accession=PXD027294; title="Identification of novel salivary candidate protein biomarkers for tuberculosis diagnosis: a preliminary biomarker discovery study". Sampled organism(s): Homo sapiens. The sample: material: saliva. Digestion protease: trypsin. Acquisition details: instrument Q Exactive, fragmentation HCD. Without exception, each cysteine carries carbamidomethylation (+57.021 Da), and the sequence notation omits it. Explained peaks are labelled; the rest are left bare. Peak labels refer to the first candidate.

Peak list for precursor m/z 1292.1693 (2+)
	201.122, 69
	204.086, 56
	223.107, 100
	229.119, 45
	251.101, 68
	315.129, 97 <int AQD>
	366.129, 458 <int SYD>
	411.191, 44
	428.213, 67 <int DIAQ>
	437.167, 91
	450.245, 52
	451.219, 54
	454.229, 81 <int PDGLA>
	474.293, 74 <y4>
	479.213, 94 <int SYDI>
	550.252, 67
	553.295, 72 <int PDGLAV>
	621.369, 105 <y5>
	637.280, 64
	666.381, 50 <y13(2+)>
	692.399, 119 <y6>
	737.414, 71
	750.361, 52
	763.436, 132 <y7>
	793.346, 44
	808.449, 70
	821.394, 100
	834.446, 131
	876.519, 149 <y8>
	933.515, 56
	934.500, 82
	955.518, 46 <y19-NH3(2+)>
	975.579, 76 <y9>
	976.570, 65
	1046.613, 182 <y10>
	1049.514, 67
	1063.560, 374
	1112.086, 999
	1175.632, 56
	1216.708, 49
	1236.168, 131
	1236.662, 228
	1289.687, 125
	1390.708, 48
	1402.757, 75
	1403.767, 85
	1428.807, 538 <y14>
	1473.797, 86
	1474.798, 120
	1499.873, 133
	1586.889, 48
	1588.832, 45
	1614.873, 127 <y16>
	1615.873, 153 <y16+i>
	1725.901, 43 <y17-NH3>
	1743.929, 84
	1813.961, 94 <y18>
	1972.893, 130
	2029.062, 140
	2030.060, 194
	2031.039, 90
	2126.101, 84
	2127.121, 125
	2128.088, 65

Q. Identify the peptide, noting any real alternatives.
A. YKSYDIAQDAPDGLAVLAAFVEVK 0.99

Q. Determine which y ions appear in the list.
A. y4, y5, y6, y7, y8, y9, y10, y13, y14, y16 and y18.